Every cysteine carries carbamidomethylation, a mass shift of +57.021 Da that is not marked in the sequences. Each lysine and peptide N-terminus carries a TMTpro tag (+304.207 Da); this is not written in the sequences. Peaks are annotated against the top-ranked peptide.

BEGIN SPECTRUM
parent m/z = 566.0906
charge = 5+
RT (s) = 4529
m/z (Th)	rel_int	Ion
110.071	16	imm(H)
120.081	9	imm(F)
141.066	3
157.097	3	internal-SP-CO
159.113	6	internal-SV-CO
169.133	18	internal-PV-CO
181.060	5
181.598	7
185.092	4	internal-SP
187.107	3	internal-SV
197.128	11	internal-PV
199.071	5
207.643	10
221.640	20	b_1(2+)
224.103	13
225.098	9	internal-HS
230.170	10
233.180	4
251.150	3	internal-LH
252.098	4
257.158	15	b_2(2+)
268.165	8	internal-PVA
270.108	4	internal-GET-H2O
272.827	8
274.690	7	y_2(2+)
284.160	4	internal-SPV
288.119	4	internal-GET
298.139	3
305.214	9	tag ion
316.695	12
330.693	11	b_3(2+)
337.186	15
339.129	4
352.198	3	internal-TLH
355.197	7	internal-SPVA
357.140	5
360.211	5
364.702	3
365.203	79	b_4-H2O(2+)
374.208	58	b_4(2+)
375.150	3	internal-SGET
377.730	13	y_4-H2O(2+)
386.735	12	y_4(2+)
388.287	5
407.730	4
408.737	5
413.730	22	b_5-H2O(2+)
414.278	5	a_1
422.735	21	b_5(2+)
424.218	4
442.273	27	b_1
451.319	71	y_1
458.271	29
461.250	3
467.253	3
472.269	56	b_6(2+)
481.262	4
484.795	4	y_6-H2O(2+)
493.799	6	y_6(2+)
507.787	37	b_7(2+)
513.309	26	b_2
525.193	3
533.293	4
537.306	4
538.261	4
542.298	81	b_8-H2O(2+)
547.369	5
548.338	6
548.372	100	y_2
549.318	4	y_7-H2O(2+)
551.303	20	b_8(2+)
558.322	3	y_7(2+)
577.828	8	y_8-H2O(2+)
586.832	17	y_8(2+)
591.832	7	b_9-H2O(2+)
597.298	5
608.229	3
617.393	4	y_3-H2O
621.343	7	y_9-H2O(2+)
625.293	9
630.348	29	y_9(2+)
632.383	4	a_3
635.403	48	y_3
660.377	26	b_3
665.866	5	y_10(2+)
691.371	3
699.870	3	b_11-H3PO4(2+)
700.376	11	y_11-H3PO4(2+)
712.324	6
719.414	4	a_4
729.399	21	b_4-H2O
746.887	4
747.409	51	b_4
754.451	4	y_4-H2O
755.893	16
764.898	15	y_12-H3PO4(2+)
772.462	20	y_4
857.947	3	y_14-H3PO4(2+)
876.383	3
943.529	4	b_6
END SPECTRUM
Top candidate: HAFSPVASVES(+79.97)ASGETLHSPK
Conf.: 60%
Not ruled out: HAFSPVAS(+79.97)VESASGETLHSPK [35%]
Too few site-determining ions to place the modification firmly.
Protein's organism: Mus musculus; Neutral mass: 2825.417 Da

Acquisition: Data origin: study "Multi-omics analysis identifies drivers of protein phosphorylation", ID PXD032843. The sample was obtained from Mus musculus. Experimental condition: strain: Collaborative Cross strains (mixed in multiplex); material: heart; treatment: fasted 6 hours; extract: Fe-NTA phosphopeptide enrichment; multiplexed samples: male and female mice of 58 Collaborative Cross strains plus pooled reference. The digesting enzyme was trypsin. Fragment ions were generated by HCD.